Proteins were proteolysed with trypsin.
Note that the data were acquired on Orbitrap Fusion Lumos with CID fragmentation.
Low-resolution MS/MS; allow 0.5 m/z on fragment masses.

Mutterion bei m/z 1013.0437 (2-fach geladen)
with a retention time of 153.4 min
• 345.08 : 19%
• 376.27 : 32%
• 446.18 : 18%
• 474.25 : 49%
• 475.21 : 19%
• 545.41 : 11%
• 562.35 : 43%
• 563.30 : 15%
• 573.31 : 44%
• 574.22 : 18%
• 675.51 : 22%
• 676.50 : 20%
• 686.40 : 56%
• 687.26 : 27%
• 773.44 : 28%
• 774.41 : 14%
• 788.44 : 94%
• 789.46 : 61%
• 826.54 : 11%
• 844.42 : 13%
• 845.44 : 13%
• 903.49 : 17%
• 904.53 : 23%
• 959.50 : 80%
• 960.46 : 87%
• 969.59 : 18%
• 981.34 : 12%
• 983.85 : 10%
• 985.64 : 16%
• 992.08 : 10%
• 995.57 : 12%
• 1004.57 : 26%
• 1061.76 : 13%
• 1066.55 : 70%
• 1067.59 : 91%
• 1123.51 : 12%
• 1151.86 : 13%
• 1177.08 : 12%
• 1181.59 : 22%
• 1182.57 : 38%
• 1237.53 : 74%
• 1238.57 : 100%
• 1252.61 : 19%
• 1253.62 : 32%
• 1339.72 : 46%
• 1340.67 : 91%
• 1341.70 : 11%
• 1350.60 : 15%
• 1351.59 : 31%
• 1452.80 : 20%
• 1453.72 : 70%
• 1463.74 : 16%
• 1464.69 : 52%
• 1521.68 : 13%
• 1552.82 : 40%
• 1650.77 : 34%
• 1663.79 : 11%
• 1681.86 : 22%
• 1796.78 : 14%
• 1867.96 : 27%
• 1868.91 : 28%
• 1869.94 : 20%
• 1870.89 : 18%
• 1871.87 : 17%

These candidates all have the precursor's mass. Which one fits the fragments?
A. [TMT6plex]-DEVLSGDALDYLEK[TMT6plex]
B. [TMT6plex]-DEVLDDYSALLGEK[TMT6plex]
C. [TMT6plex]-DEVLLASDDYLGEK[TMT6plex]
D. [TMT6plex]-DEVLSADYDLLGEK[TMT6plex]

Select D ([TMT6plex]-DEVLSADYDLLGEK[TMT6plex]). Number of matched b and y ions: 9 for A, 13 for B, 11 for C and 20 for D.

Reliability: 99%
Peak assignments: 376.27 (y1) | 562.35 (y3) | 675.51 (y4) | 788.44 (y5) | 903.49 (y6) | 1066.55 (y7) | 1181.59 (y8) | 1252.61 (y9) | 1339.72 (y10) | 1452.80 (y11) | 345.08 (b1) | 474.25 (b2) | 573.31 (b3) | 686.40 (b4) | 773.44 (b5) | 844.42 (b6) | 959.50 (b7) | 1237.53 (b9) | 1350.60 (b10) | 1463.74 (b11) | 1663.79 (y13-NH3) | 826.54 (b6-H2O) | 446.18 (a2) | 545.41 (a3 or y3-NH3) | 475.21 (b2 iso1) | 563.30 (y3 iso1) | 574.22 (b3 iso1) | 687.26 (b4 iso1) | 774.41 (b5 iso1) | 789.46 (y5 iso1)